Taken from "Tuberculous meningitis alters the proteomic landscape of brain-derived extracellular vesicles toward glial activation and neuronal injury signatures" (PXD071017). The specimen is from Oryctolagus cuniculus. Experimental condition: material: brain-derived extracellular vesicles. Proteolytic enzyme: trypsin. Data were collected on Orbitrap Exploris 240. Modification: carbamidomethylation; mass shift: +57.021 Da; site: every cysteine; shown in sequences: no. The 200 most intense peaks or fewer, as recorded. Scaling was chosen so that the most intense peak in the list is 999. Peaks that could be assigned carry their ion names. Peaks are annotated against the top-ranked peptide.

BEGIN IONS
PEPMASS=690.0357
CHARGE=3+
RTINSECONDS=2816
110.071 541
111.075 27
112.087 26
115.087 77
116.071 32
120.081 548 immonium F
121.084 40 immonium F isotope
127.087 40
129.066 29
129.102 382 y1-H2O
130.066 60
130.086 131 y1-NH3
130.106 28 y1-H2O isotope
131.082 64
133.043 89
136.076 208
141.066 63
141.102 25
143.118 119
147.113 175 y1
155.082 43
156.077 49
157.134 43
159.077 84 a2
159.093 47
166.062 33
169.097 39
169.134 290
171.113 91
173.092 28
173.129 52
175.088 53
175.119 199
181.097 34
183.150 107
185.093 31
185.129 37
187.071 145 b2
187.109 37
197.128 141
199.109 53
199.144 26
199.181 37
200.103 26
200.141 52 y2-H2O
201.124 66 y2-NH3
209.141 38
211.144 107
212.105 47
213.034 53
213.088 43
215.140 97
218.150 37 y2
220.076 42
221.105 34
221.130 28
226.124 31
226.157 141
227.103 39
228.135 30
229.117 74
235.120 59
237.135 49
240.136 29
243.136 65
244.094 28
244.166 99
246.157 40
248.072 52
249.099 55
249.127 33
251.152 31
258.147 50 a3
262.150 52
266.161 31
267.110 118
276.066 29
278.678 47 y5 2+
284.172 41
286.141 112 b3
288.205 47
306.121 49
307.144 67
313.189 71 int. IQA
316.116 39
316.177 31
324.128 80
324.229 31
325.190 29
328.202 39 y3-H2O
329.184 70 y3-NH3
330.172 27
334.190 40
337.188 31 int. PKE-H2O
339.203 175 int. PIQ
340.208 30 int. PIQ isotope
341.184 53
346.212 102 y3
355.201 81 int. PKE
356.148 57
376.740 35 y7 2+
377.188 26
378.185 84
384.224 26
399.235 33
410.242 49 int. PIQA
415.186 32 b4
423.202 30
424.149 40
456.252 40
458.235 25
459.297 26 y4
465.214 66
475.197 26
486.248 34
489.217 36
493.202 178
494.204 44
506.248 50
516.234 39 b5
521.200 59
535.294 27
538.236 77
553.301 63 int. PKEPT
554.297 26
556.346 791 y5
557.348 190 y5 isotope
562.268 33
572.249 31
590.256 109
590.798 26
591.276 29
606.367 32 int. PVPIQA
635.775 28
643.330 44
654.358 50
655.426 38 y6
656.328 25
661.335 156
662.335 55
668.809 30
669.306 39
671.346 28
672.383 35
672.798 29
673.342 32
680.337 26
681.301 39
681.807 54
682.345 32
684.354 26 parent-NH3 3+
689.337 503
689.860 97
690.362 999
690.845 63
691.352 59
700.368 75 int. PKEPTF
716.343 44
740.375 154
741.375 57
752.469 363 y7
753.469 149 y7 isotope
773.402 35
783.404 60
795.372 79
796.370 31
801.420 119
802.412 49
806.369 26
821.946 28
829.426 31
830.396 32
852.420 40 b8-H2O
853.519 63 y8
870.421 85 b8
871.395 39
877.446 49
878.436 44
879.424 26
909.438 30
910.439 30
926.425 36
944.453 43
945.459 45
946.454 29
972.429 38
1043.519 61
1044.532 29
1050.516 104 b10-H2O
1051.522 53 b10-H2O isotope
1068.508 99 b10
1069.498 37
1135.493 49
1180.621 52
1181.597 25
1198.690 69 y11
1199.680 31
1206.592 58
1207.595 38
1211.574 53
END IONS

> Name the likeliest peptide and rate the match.
ADVETPKEPTFTPVPIQAK (0.99)
Probably mixed in: EHGVPILISEIHPGQPADR/3 at m/z 689.03, with 175.119 (y1), 267.110 (b2), 423.202 (b4), 458.235 (y4), 740.375 (y7), 1206.592 (y11)